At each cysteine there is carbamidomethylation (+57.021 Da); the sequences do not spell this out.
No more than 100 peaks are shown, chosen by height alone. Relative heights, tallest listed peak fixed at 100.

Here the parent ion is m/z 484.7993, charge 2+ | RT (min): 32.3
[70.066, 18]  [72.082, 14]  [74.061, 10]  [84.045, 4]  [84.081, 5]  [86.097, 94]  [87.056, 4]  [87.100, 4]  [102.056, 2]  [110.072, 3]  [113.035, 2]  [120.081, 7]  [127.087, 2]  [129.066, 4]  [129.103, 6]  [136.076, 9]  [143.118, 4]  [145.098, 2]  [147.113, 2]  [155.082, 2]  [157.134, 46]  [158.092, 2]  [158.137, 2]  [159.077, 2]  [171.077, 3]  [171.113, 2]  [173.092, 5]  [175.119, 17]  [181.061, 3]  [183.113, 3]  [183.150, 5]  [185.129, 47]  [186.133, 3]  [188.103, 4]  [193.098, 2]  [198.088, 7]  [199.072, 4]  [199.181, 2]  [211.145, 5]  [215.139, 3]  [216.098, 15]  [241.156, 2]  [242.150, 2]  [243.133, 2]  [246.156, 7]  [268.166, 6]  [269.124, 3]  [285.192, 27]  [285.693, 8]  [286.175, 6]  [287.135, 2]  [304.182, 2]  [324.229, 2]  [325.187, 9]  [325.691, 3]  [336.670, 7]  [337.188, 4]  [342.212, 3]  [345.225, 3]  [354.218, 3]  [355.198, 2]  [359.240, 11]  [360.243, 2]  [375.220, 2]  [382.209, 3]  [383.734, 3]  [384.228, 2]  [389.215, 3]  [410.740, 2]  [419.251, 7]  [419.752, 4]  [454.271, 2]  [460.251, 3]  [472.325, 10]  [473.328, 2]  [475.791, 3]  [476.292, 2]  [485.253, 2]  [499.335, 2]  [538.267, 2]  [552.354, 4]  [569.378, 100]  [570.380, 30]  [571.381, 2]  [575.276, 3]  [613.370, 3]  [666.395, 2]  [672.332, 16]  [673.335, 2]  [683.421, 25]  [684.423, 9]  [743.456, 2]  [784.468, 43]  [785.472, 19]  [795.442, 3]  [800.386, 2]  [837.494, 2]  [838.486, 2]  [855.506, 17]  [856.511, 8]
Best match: LATNPLLAR
How sure: very high
Formula: C43H77N13O12
Bond coverage: 8 of 8
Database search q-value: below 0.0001
Stretches of unproven order: none
Ion assignments: 175.119: y1 | 246.156: y2 | 359.240: y3 | 472.325: y4 | 569.378: y5 | 285.192: y5^2+ | 683.421: y6 | 342.212: y6^2+ | 784.468: y7 | 855.506: y8 | 185.129: b2 | 286.175: b3 | 158.092: y1-NH3 | 552.354: y5-NH3 | 666.395: y6-NH3 | 383.734: y7-H2O^2+ | 384.228: y7-NH3^2+ | 837.494: y8-H2O | 838.486: y8-NH3 | 419.251: y8-H2O^2+ | 268.166: b3-H2O | 382.209: b4-H2O | 157.134: a2 | 475.791: prec-H2O^2+ | 145.098: int AT-CO | 155.082: int AT-H2O | 173.092: int AT | 183.150: int PL-CO | 188.103: int TN-CO | 198.088: int TN-H2O | 211.145: int PL | 216.098: int TN | 269.124: int ATN-H2O | 287.135: int ATN | 324.229: int PLL | 325.187: int NPL | 70.066: P immonium | 74.061: T immonium | 86.097: L/I immonium | 87.056: N immonium | 87.100: L/I immonium 13C | 158.137: a2 13C | 186.133: b2 13C | 285.693: y5^2+ 13C | 360.243: y3 13C | 419.752: y8-H2O^2+ 13C | 473.328: y4 13C | 476.292: prec-H2O^2+ 13C | 570.380: y5 13C | 571.381: y5 13C2 | 684.423: y6 13C | 785.472: y7 13C | 856.511: y8 13C

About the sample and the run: The sample was sourced from Burkholderia sp. H5.7(2011). Recorded for this sample: strain: SRS-46; genome: SAMN08567954; material: cells; treatment: untreated (no uranium); dose: 0 µM uranium; time: 1 day; medium: 4 M medium with 0.04% yeast extract. Digestion: trypsin. The instrument was Q Exactive.